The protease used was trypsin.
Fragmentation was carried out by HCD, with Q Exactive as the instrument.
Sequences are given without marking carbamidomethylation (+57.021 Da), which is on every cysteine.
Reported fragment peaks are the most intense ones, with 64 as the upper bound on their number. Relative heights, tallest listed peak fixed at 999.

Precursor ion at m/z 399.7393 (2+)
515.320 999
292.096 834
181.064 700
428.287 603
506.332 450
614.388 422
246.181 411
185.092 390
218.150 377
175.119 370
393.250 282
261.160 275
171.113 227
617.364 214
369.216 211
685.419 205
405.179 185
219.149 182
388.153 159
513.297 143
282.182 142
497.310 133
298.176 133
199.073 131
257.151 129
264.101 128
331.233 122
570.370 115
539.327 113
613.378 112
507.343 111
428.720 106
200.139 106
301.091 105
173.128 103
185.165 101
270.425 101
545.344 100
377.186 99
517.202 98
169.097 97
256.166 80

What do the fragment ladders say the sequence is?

In neutral form, the 2+ precursor at m/z 399.7393 has a mass of 797.464 Da.

y ladder from the C-terminus, baseline water + proton = 19.018:
y2 218.150: +199.132 = a mass that would fit A + K
y3 331.233: +113.083 = L/I
y4 428.287: +97.054 = P
y5 515.320: +87.033 = S
y6 614.388: +99.068 = V
y7 685.419: +71.031 = A
What remains between the final y ion and the whole peptide (MH+)? 113.05 = A with the terminal +42.01

Result: (+42.01)-AAVSPL<199.132>, incomplete where a mass is shown. L = Leu or Ile.

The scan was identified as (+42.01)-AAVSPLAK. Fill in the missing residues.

Gap 199.132 -> AK (199.132)
Its calculated mass is 797.465 Da, and the precursor gives 797.464.

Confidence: 99%
Peak assignments: 515.320 -> y5; 428.287 -> y4; 614.388 -> y6; 185.092 -> b2; 218.150 -> y2; 369.216 -> internal SPLA; 685.419 -> y7; 282.182 -> internal PLA; 497.310 -> y5-H2O; 298.176 -> internal SPL; 331.233 -> y3; 200.139 -> y2-H2O; 256.166 -> a3